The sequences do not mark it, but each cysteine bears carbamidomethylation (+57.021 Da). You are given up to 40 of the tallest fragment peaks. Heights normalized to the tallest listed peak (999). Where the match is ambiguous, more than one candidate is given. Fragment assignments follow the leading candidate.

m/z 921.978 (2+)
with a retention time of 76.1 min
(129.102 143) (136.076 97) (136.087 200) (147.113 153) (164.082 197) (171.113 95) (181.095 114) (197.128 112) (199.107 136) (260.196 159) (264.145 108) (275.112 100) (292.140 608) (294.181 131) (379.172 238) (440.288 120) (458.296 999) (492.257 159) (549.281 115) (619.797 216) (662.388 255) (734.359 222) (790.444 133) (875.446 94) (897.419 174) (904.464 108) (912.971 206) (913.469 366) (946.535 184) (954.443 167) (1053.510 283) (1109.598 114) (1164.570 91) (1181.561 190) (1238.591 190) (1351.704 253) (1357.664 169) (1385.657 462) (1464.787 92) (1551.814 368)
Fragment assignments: y1 (147.113) | y2 (260.196) | y4 (458.296) | y6 (662.388) | y7 (790.444) | y9 (946.535) | y10 (1109.598) | y13 (1351.704) | y14 (1464.787) | y15 (1551.814) | b1 (164.082) | b2 (292.140) | b3 (379.172) | b4 (492.257) | b5 (549.281) | b7 (734.359) | b8 (897.419) | b9 (954.443) | b10 (1053.510) | b11 (1181.561) | b12 (1238.591) | b12(2+) (619.797) | b13 (1385.657) | y1-H2O (129.102) | y4-H2O (440.288) | b2-NH3 (275.112) | a1 (136.087) | a2 (264.145) | a13 (1357.664) | precursor-H2O(2+) (912.971) | precursor-NH3(2+) (913.469) | LG internal (171.113) | PT internal (199.107) | immonium Y (136.076)
Candidate sequences:
* [Delta:H(2)C(2)]-HQSLGGQYGVQGFPTIK: 0.50
Observed mass: 1841.941 Da

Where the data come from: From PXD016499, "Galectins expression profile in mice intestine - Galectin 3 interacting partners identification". The sample is from Mus musculus. Sample conditions: strain: C57BL/6; material: jejunum enterocytes. The protein sample was treated with trypsin for digestion. Ion dissociation was performed by HCD.